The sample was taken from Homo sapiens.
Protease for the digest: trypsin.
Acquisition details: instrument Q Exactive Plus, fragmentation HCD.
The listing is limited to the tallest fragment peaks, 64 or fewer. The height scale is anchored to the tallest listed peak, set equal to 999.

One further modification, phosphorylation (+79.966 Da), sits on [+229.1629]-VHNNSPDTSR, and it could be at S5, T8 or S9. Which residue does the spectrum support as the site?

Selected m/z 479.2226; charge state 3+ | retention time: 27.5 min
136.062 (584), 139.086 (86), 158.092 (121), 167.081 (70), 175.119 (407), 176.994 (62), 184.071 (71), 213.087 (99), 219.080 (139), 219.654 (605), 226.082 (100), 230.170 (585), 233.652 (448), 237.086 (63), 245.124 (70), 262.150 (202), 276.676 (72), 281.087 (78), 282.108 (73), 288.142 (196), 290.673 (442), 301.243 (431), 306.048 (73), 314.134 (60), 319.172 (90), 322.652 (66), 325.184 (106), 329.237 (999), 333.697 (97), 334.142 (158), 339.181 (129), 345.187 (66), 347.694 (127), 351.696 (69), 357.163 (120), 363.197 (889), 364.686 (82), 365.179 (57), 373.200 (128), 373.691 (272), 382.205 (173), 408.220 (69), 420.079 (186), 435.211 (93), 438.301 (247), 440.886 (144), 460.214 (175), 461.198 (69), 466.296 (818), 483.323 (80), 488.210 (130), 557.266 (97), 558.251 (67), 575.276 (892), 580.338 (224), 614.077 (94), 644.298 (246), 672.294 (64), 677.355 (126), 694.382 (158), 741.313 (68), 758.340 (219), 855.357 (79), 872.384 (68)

S5 fits y5++ at 288.142, y3 at 363.197 and y5 at 575.276; the alternative, T8, fails to. Take y2 at 262.150, y3 at 363.197 and y5 at 575.276: this evidence fits S5 and not S9. site: S5 | peptide: [+229.1629]-VHNNS[+79.9663]PDTSR.

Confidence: almost certain
Labelled peaks: {"y1 +R": 175.119, "y2 +S": 262.150, "y3 +T": 363.197, "y5 +PD": 575.276, "y5++": 288.142, "b1 +[+229.1629]-V": 329.237, "b2 +H": 466.296, "b2++": 233.652, "b3 +N": 580.338, "b3++": 290.673, "b4 +N": 694.382, "b4++": 347.694, "y1-NH3": 158.092, "y2-NH3": 245.124, "y3-H2O": 345.187, "y4-H2O": 460.214, "y4-NH3": 461.198, "y5-H2O": 557.266, "y5-NH3": 558.251, "y6-H3PO4": 644.298, "y6-H3PO4++": 322.652, "y7-H3PO4": 758.340, "y8-H3PO4": 872.384, "b4-NH3": 677.355, "b4-NH3++": 339.181, "b5-H3PO4++": 382.205, "a1": 301.243, "a2": 438.301, "int(PD)": 213.087, "int(PDT)": 314.134, "whole tag": 230.170}